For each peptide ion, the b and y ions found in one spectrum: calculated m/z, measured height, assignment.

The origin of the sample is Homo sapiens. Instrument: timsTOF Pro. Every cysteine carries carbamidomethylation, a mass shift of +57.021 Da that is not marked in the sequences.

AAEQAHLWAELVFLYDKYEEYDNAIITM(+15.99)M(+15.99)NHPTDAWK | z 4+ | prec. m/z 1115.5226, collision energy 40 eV
404.229 / 50 <y3>
660.341 / 56 <b12++>
682.292 / 32 <y11++>
717.357 / 50 <y6>
721.363 / 25 <b7>
733.875 / 48 <b13++>
1115.494 / 100 <y9>
1204.084 / 41 <b20++>

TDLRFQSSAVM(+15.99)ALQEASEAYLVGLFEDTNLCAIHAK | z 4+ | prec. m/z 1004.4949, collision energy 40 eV
355.209 / 54 <y3>
553.285 / 47 <b10++>
626.803 / 72 <b11++>
662.322 / 100 <b12++>
718.864 / 78 <b13++>
761.394 / 49 <b6>
782.893 / 65 <b14++>
844.427 / 33 <y15++>
1006.495 / 57 <b9>
1018.020 / 44 <y18++>
1082.541 / 70 <y19++>
1105.564 / 44 <b10>
1126.057 / 53 <y20++>
1142.562 / 21 <y10>
1226.097 / 73 <y22++>

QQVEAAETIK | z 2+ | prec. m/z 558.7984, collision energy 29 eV
257.124 / 52 <b2>
361.245 / 42 <y3>
632.361 / 100 <y6>
761.404 / 59 <y7>
860.472 / 62 <y8>
988.531 / 53 <y9>

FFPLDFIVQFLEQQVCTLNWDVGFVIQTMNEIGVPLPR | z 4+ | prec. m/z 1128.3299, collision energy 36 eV
482.309 / 45 <y4>
581.377 / 42 <y5>
613.832 / 78 <y11++>
638.398 / 41 <y6>
734.403 / 100 <y13++>
751.482 / 77 <y7>
880.460 / 41 <b7>
979.529 / 45 <b8>
994.568 / 50 <y9>
1086.070 / 35 <y19++>
1226.656 / 86 <y11>

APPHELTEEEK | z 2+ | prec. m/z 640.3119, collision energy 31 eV
276.155 / 58 <y2>
405.198 / 56 <y3>
635.288 / 26 <y5>
645.336 / 36 <b6>
748.372 / 22 <y6>
875.426 / 100 <b8>
877.415 / 36 <y7>
1004.468 / 13 <b9>
1014.474 / 19 <y8>
1111.527 / 54 <y9>
1208.579 / 26 <y10>

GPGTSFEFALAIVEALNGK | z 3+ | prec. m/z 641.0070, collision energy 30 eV
318.177 / 67 <y3>
365.708 / 46 <y7++>
431.261 / 39 <y4>
502.298 / 63 <y5>
631.341 / 62 <y6>
676.294 / 40 <b7>
730.409 / 57 <y7>
823.362 / 21 <b8>
843.493 / 100 <y8>
894.399 / 84 <b9>
914.531 / 27 <y9>
1007.483 / 29 <b10>
1027.615 / 37 <y10>
1078.520 / 22 <b11>
1191.604 / 22 <b12>
1374.763 / 30 <y13>